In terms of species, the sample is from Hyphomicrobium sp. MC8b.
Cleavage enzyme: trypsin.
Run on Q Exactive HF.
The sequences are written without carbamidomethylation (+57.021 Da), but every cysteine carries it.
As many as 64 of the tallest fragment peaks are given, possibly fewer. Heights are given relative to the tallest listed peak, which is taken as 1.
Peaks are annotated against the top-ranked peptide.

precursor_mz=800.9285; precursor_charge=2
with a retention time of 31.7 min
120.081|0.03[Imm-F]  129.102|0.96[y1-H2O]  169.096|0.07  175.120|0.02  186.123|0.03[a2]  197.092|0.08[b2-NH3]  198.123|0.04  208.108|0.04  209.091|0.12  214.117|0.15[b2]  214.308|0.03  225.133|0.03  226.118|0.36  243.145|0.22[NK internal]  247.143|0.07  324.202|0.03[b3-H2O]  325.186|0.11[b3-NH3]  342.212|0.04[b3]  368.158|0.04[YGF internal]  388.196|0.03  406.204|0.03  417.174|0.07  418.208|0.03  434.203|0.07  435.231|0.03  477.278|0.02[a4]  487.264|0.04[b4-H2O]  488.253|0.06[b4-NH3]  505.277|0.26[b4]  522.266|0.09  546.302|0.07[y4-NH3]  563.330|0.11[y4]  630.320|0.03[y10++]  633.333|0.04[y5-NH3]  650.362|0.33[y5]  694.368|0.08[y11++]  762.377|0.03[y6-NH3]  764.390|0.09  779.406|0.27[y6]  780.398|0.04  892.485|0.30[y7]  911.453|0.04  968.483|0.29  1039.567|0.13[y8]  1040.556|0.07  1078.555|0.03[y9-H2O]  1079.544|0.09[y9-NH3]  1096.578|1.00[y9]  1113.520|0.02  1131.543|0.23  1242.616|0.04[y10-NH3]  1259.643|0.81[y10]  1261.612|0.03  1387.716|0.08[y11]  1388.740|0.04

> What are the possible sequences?
VNKYGFIESPYRK
Reliability: secure, 99%
Runners-up: nothing close

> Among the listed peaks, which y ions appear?
y4, y5, y6, y7, y8, y9, y10 and y11.

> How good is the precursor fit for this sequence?
From the calculated m/z, 800.9277, an error of +0.9 ppm follows.

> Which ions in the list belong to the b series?
b2, b3 and b4.

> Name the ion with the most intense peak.
That peak, m/z 1096.578, is y9: the last 9 residues (GFIESPYRK), charge 1+.